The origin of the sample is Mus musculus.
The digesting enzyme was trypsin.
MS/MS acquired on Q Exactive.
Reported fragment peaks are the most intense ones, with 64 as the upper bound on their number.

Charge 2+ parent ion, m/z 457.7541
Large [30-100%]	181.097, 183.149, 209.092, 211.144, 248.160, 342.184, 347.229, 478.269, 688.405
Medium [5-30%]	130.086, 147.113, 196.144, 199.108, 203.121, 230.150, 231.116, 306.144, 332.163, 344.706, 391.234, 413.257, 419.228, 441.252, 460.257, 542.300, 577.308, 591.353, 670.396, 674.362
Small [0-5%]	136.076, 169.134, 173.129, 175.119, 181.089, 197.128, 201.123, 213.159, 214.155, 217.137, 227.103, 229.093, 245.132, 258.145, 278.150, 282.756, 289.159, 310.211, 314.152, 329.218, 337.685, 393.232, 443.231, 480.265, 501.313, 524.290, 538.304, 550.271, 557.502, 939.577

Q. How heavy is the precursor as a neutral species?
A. 913.494 Da = 2 × (m/z − 1.00728).

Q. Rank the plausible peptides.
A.
1. EPPIMVTK | high

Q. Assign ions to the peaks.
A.
y1-17	130.086
y1	147.113
int VT-28	173.129
int PI-28	183.149
a2	199.108
int VT	201.123
int MV-28	203.121
b2-18	209.092
int PI	211.144
int IM-28	217.137
b2	227.103
y2-18	230.150
int MV	231.116
int IM	245.132
y2	248.160
b3-18	306.144
int MVT-18	314.152
y3-18	329.218
int MVT	332.163
int PIM	342.184
y6^2	344.706
y3	347.229
y7^2	393.232
b4-18	419.228
int PIMV	441.252
y4-18	460.257
y4	478.269
int PPIMV	538.304
int PIMVT	542.300
b5-18	550.271
y5	591.353
y6-18	670.396
y6	688.405

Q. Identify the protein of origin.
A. Myosin-binding protein C, slow-type (Mybpc1, A0A571BEN1), residues 326 to 333.

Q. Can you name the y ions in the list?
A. y1, y2, y3, y4, y5, y6 and y7.

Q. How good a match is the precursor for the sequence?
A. Compared with the calculated m/z (457.7544), the error amounts to -0.7 ppm.